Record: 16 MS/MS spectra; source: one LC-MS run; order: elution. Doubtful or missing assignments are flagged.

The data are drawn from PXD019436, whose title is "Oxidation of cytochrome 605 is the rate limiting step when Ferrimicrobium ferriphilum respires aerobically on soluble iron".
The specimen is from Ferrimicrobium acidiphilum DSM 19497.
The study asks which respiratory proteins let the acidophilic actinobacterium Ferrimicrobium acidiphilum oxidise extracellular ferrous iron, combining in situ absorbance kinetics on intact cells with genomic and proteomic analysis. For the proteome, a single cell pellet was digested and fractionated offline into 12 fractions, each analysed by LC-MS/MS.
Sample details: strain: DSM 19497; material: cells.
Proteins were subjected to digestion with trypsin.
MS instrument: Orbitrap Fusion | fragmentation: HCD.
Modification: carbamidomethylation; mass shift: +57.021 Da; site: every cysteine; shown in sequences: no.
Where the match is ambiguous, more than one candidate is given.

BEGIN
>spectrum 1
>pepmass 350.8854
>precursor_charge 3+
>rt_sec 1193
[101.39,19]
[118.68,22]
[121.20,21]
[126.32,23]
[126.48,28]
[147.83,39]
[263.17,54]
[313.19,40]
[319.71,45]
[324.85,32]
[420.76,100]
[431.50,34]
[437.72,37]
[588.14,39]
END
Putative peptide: LPTTIPPRR
ID confidence: strong, 90%
Theoretical neutral mass: 1049.6346 Da
Intensity explained: 45%
Protein's organism: Ferrimicrobium acidiphilum
Annotation:
263.17: y4 2+
313.19: y8 3+
319.71: y5 2+
420.76: y7 2+

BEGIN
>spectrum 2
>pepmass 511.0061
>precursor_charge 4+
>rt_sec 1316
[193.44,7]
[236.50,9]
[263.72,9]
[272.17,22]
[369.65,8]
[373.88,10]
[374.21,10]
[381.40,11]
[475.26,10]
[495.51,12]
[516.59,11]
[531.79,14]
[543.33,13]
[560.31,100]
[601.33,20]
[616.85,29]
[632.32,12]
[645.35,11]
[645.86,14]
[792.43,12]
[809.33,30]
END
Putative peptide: FDRDM(+15.99)AGLGLARPHSEPR
ID confidence: strong, 90%
Theoretical neutral mass: 2039.9959 Da
Intensity explained: 63%
Protein's organism: Ferrimicrobium acidiphilum
Annotation:
272.17: y2
373.88: y10 3+
374.21: y10 3+ isotope
475.26: y8 2+
531.79: y9 2+
560.31: y10 2+
616.85: y11 2+
645.35: y12 2+
809.33: b7

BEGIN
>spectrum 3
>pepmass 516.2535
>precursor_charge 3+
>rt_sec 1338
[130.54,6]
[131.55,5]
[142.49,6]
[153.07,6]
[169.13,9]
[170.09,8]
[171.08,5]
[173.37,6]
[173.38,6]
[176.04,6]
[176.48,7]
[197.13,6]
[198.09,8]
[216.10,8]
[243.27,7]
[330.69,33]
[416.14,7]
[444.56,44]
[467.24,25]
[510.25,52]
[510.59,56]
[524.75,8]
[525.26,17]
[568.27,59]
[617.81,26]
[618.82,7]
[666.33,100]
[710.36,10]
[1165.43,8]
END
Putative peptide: QSPVSDGTDSRLER
ID confidence: strong, 90%
Theoretical neutral mass: 1545.7383 Da
Intensity explained: 79%
Protein's organism: Ferrimicrobium acidiphilum
Annotation:
169.13: int PV-CO
197.13: int PV
198.09: b2-H2O
216.10: b2
330.69: y5 2+
444.56: y12 3+
467.24: y8 2+
510.25: precursor-H2O 3+
510.59: precursor-NH3 3+
524.75: y9 2+
568.27: y10 2+
617.81: y11 2+
666.33: y12 2+

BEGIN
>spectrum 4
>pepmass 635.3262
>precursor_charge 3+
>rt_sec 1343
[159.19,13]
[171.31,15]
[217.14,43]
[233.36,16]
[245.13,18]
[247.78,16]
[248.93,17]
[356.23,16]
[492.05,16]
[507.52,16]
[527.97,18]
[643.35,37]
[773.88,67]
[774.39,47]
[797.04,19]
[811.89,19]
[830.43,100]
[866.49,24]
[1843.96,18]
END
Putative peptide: MIINM(+15.99)GPQHPSTHGVLR
ID confidence: strong, 90%
Theoretical neutral mass: 1902.9557 Da
Intensity explained: 54%
Protein's organism: Ferrimicrobium acidiphilum
Annotation:
217.14: a2
245.13: b2
643.35: y12 2+
773.88: y14 2+
830.43: y15 2+
866.49: y8

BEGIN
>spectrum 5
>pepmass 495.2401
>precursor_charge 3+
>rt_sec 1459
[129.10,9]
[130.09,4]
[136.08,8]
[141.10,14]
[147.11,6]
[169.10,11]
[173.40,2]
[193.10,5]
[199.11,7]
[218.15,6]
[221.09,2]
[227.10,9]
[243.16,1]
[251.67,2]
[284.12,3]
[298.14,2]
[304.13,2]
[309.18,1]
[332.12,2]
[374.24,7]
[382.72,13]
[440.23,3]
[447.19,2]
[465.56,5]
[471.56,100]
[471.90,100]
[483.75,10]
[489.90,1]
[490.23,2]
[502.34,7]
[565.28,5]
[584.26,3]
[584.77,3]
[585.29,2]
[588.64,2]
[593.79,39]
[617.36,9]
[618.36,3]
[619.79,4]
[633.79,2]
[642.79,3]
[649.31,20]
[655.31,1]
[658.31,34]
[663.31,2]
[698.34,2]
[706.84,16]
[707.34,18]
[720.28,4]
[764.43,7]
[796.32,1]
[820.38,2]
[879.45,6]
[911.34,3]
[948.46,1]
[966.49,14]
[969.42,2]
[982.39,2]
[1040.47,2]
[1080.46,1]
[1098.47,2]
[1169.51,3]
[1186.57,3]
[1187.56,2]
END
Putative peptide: APEGYSDFDKGVAK
ID confidence: very strong, 99%
Theoretical neutral mass: 1482.6991 Da
Intensity explained: 90%
Protein's organism: Ferrimicrobium acidiphilum
Annotation:
129.10: y1-H2O
130.09: y1-NH3
136.08: imm(Y)
141.10: a2
147.11: y1
169.10: b2
193.10: int GY-CO
199.11: int PE-CO
218.15: y2
221.09: int GY
227.10: int PE
243.16: y5-NH3 2+
251.67: y5 2+
284.12: int PEG
298.14: b3
309.18: y6 2+
374.24: y4
382.72: y7 2+
440.23: y8 2+
447.19: int PEGY
471.56: y13 3+
471.90: y13 3+ isotope
483.75: y9 2+
502.34: y5
565.28: y10 2+
593.79: y11 2+
617.36: y6
633.79: b12 2+
649.31: y12-H2O 2+
658.31: y12 2+
706.84: y13 2+
707.34: y13 2+ isotope
720.28: b7
764.43: y7
879.45: y8
966.49: y9
1186.57: y11

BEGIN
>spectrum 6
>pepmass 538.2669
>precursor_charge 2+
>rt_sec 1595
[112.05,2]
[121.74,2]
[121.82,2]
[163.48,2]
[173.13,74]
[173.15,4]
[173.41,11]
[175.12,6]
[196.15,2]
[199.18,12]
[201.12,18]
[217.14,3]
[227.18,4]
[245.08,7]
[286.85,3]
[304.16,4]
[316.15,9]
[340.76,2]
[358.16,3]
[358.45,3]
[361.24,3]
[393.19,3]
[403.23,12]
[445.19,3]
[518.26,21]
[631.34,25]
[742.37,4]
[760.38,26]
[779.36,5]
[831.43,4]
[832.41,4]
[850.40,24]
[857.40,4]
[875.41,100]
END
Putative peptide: SLDELDVER
ID confidence: very strong, 99%
Theoretical neutral mass: 1074.5193 Da
Intensity explained: 77%
Protein's organism: Ferrimicrobium acidiphilum
Annotation:
173.13: a2
175.12: y1
201.12: b2
245.08: int DE
304.16: y2
316.15: b3
358.16: int LDE
403.23: y3
445.19: b4
518.26: y4
631.34: y5
742.37: y6-H2O
760.38: y6
857.40: y7-H2O
875.41: y7

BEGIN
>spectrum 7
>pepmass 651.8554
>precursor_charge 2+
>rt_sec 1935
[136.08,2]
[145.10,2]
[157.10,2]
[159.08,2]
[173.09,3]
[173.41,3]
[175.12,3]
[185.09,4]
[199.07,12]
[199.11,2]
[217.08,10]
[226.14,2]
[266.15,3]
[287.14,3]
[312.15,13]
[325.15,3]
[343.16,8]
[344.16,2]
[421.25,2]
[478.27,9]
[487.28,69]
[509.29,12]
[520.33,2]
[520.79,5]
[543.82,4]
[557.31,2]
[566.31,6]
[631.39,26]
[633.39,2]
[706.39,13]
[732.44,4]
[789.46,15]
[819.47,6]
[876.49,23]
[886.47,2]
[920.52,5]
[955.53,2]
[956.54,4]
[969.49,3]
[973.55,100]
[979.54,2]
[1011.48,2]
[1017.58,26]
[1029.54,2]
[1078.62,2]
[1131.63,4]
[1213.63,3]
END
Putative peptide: ESIPSGTPLFVR
ID confidence: very strong, 99%
Theoretical neutral mass: 1301.6980 Da
Intensity explained: 72%
Protein's organism: Ferrimicrobium acidiphilum
Annotation:
157.10: int PS-CO
159.08: int GT
175.12: y1
185.09: int PS
199.07: b2-H2O
199.11: int TP
217.08: b2
312.15: b3-H2O
343.16: int PSGT
421.25: y3
478.27: y9-H2O 2+
487.28: y9 2+
543.82: y10 2+
631.39: y5
732.44: y6
789.46: y7
876.49: y8
955.53: y9-H2O
973.55: y9
1029.54: b10

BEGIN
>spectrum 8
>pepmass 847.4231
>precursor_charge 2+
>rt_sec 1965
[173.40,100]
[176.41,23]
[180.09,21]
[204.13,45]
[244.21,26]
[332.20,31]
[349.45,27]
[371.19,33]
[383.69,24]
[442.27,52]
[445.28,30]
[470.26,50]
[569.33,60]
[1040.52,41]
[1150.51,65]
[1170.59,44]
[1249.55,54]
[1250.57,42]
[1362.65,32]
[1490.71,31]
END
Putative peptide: (-17.03)-QATQIEHETEVLQGK
ID confidence: strong, 90%
Theoretical neutral mass: 1692.8319 Da
Intensity explained: 50%
Protein's organism: Ferrimicrobium acidiphilum
Annotation:
204.13: y2
332.20: y3
371.19: int QIE
445.28: y4
470.26: int EVLQ
1040.52: y9
1150.51: b10
1249.55: b11
1362.65: b12
1490.71: b13

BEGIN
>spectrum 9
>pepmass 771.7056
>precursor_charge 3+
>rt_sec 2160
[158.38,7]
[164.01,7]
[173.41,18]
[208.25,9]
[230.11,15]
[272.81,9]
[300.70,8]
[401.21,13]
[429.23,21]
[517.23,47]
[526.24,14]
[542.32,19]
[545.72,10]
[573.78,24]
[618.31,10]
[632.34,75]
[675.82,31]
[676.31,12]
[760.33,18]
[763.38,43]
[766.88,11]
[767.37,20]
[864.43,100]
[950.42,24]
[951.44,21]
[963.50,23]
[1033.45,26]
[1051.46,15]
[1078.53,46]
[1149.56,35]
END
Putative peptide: QHPSEEEITLADVTMGVTEAR
ID confidence: strong, 90%
Theoretical neutral mass: 2312.0954 Da
Intensity explained: 78%
Protein's organism: Ferrimicrobium acidiphilum
Annotation:
230.11: y4-NH3 2+
401.21: int TLAD
517.23: b9-H2O 2+
526.24: b9 2+
573.78: b10-H2O 2+
618.31: b11 2+
632.34: y6
675.82: b12 2+
763.38: y7
766.88: b14-H2O 2+
767.37: b14-NH3 2+
864.43: y8
950.42: b8
963.50: y9
1033.45: b9-H2O
1051.46: b9
1078.53: y10
1149.56: y11

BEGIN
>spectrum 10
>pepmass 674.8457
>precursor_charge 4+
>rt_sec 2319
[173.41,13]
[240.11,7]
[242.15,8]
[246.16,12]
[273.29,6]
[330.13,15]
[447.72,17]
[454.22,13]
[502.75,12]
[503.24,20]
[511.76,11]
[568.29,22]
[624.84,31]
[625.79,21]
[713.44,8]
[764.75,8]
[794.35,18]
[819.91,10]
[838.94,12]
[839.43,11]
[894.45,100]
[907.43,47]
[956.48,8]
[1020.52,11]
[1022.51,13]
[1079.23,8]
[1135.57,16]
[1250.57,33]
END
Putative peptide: ANHELNDLIDDVVIIQPEVHADAR
ID confidence: strong, 90%
Theoretical neutral mass: 2695.3566 Da
Intensity explained: 85%
Protein's organism: Ferrimicrobium acidiphilum
Annotation:
242.15: int IQ
246.16: y2
330.13: int DDV
447.72: y8 2+
454.22: b8 2+
502.75: y9-H2O 2+
503.24: y9-NH3 2+
511.76: y9 2+
568.29: y10 2+
624.84: y11 2+
625.79: b11 2+
794.35: b7
838.94: y15 2+
894.45: y8
907.43: b8
1020.52: b9
1022.51: y9
1135.57: y10
1250.57: b11

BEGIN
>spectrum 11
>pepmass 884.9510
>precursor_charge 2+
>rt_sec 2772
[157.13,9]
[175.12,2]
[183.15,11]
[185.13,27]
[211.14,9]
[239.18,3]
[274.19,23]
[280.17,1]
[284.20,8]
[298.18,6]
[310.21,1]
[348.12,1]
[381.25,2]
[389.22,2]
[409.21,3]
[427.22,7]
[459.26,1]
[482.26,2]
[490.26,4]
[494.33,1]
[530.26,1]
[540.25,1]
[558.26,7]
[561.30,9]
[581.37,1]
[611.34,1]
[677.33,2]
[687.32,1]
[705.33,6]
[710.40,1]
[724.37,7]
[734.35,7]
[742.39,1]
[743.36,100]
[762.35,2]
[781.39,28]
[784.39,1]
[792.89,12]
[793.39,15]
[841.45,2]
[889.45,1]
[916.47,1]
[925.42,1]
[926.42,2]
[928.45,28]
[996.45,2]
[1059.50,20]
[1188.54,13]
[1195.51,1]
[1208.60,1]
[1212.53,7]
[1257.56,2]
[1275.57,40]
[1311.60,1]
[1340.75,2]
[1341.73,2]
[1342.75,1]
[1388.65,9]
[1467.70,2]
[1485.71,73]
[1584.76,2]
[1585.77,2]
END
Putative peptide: ALVPLSEMFGYATDVR
ID confidence: very strong, 99%
Theoretical neutral mass: 1767.8866 Da
Intensity explained: 92%
Protein's organism: Ferrimicrobium acidiphilum
Annotation:
157.13: a2
175.12: y1
183.15: int PL-CO
185.13: b2
211.14: int PL
274.19: y2
280.17: int PLS-H2O
284.20: b3
298.18: int PLS
310.21: int LVP
348.12: int SEM
381.25: b4
389.22: y3
427.22: int PLSE
490.26: y4
494.33: b5
558.26: int PLSEM
561.30: y5
581.37: b6
705.33: int PLSEMF
724.37: y6
734.35: y13-H2O 2+
743.36: y13 2+
781.39: y7
784.39: y14-NH3 2+
792.89: y14 2+
793.39: y14 2+ isotope
841.45: b8
928.45: y8
1059.50: y9
1188.54: y10
1208.60: b11
1257.56: y11-H2O
1275.57: y11
1388.65: y12
1467.70: y13-H2O
1485.71: y13
1584.76: y14
1585.77: y14 isotope

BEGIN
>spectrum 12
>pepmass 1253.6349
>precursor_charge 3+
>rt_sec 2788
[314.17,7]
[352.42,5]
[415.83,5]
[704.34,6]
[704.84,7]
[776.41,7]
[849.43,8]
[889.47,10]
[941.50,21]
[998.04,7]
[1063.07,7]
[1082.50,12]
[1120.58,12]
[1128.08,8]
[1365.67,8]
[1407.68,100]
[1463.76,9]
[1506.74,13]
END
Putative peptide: SSM(+15.99)VLELLPKPEVEELALEEVPDISYSDIGGLDR
ID confidence: weak, 60%
Annotation:
314.17: int ELA
704.34: y13 2+
704.84: y13 2+ isotope
776.41: b14-NH3 2+
849.43: b15 2+
889.47: b8
941.50: b17 2+
998.04: b18 2+
1082.50: y10
1407.68: y13
1506.74: y14

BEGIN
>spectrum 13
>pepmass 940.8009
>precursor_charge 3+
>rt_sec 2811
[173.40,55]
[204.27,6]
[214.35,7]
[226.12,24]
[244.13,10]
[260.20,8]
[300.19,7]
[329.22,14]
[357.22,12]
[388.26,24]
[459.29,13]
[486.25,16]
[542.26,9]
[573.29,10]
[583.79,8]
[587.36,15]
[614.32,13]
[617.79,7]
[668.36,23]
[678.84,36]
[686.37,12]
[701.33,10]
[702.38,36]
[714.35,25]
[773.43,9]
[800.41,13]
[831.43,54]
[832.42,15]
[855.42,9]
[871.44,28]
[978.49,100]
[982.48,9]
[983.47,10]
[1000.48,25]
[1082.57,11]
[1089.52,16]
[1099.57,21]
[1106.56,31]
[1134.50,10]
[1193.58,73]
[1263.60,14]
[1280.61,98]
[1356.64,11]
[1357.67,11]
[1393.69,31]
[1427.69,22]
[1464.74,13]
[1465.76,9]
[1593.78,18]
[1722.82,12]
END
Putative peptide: ATAIESINAEVQEALSSQFEDQAGAIK
ID confidence: very strong, 99%
Theoretical neutral mass: 2819.3825 Da
Intensity explained: 75%
Protein's organism: Ferrimicrobium acidiphilum
Annotation:
226.12: b3-H2O
244.13: b3
260.20: y2
329.22: a4
357.22: b4
388.26: y4
459.29: y5
486.25: b5
573.29: b6
587.36: y6
668.36: b7-H2O
686.37: b7
702.38: y7
800.41: b8
831.43: y8
871.44: b9
978.49: y9
982.48: b10-H2O
983.47: b10-NH3
1000.48: b10
1089.52: y10-NH3
1099.57: b11
1106.56: y10
1193.58: y11
1263.60: y12-NH3
1280.61: y12
1356.64: b13
1393.69: y13
1427.69: b14
1464.74: y14
1593.78: y15

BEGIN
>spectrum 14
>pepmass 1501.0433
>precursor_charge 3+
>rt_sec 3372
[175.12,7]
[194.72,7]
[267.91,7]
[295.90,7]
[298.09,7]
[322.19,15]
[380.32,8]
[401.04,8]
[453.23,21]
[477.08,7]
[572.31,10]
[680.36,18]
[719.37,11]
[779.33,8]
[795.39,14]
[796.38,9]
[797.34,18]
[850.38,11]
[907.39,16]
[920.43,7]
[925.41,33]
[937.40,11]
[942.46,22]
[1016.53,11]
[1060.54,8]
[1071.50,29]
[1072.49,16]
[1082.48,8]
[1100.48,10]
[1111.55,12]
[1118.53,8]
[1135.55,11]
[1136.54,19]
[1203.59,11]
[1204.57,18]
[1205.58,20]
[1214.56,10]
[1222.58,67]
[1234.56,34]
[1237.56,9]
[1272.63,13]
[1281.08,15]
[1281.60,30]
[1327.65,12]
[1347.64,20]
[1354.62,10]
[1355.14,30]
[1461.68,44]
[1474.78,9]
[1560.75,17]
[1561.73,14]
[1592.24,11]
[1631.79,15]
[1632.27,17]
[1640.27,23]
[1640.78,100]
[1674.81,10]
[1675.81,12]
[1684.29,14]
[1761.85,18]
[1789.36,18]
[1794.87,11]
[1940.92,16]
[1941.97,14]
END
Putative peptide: GGTAYFAEQPLSPPTYIFPLMSGANESNVNLYEFDNLMFR
ID confidence: strong, 90%
Theoretical neutral mass: 4500.1083 Da
Intensity explained: 56%
Protein's organism: Ferrimicrobium acidiphilum
Annotation:
175.12: y1
322.19: y2
453.23: y3
572.31: int PPTYI
680.36: y5
779.33: b8-H2O
795.39: y6
797.34: b8
907.39: b9-H2O
925.41: b9
942.46: y7
1071.50: y8
1118.53: b11-NH3
1135.55: b11
1204.57: b12-H2O
1205.58: b12-H2O isotope
1222.58: b12
1234.56: y9
1281.08: y22 2+
1281.60: y22 2+ isotope
1347.64: y10
1354.62: y23 2+
1461.68: y11
1560.75: y12
1631.79: y28-NH3 2+
1640.27: y28 2+
1674.81: y13
1675.81: y13 isotope
1761.85: y14
1940.92: b18

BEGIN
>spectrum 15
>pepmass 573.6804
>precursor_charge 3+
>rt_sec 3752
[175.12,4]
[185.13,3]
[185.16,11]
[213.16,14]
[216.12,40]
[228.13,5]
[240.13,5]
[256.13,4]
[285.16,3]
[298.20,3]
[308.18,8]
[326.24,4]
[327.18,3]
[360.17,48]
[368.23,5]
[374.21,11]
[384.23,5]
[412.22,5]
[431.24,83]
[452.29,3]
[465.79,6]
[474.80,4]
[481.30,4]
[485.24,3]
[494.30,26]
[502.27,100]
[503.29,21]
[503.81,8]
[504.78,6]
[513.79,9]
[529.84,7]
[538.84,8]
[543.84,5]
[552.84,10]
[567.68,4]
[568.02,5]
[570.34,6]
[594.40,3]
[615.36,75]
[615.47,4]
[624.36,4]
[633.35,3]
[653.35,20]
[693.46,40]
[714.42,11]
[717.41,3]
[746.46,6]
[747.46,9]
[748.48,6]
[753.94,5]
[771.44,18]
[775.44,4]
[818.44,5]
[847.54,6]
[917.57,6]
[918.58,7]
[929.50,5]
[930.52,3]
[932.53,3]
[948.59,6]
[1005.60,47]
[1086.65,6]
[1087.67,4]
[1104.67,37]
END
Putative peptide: VLLKPAAPGTGVIAGGAAR
ID confidence: very strong, 99%
Theoretical neutral mass: 1718.0203 Da
Intensity explained: 73%
Protein's organism: Ferrimicrobium acidiphilum
Annotation:
175.12: y1
185.13: int IA
185.16: a2
213.16: b2
216.12: y5 2+
240.13: int PAA
256.13: int PGT
308.18: y7 2+
326.24: b3
368.23: int KPAA
374.21: y4
412.22: int PGTGV
431.24: y5
465.79: b10-H2O 2+
474.80: b10 2+
485.24: y6-NH3
494.30: b11-H2O 2+
502.27: y6
504.78: y12-H2O 2+
513.79: y12 2+
543.84: b12-H2O 2+
552.84: b12 2+
567.68: precursor-H2O 3+
615.36: y7
633.35: y15 2+
693.46: b7
714.42: y8
753.94: y17 2+
771.44: y9
847.54: b9
948.59: b10
1005.60: b11
1104.67: b12

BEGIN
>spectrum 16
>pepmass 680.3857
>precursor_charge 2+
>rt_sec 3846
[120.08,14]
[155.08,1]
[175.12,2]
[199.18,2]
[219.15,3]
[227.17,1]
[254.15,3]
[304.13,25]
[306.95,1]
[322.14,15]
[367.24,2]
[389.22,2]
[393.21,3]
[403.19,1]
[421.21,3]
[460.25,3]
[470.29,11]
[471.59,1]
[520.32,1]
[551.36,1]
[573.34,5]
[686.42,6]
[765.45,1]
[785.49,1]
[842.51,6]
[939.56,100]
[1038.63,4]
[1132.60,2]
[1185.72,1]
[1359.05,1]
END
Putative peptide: SSFVPGVLLAVDR
ID confidence: very strong, 99%
Theoretical neutral mass: 1358.7558 Da
Intensity explained: 95%
Protein's organism: Ferrimicrobium acidiphilum
Annotation:
120.08: imm(F)
155.08: int PG
175.12: y1
199.18: int LL-CO
227.17: int LL
254.15: int VPG
304.13: b3-H2O
322.14: b3
367.24: int PGVL
389.22: y3
393.21: a4
403.19: b4-H2O
421.21: b4
460.25: y4
470.29: y9 2+
551.36: int PGVLLA
573.34: y5
686.42: y6
785.49: y7
842.51: y8
939.56: y9
1038.63: y10